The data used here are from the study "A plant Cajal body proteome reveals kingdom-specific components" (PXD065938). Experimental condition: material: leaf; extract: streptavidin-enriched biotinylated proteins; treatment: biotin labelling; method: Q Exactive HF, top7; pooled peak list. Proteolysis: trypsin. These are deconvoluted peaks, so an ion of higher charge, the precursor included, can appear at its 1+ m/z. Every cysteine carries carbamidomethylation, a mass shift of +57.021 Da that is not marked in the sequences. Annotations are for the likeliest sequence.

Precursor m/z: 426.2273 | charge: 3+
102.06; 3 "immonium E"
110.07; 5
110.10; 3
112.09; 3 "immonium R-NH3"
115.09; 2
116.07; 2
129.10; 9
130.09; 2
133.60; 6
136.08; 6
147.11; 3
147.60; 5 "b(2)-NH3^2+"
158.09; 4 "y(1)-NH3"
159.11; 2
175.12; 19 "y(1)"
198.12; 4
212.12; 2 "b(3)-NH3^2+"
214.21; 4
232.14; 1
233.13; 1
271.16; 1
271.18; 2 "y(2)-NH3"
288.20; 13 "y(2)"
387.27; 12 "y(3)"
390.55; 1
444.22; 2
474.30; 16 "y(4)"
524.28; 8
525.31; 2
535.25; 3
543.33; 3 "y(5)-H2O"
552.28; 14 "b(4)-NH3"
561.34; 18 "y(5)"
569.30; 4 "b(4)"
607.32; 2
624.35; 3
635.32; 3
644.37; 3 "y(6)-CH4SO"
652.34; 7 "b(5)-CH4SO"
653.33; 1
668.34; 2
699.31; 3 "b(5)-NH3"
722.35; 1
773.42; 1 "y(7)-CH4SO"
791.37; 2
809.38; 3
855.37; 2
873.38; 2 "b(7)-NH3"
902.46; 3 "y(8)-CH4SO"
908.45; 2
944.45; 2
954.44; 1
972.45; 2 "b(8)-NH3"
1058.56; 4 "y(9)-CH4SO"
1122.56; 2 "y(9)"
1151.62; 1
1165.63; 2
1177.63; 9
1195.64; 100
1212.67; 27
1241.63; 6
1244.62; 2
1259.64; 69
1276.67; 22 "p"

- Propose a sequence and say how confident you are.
  * [Delta:H(2)C(2)]-KREEM[Oxidation]SSVLR (prob. 85%)
* other (prob. 15%)

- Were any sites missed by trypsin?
  2, after K1 and R2.

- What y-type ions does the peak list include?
  y1, y2, y3, y4, y5 and y9.

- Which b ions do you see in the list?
  b4.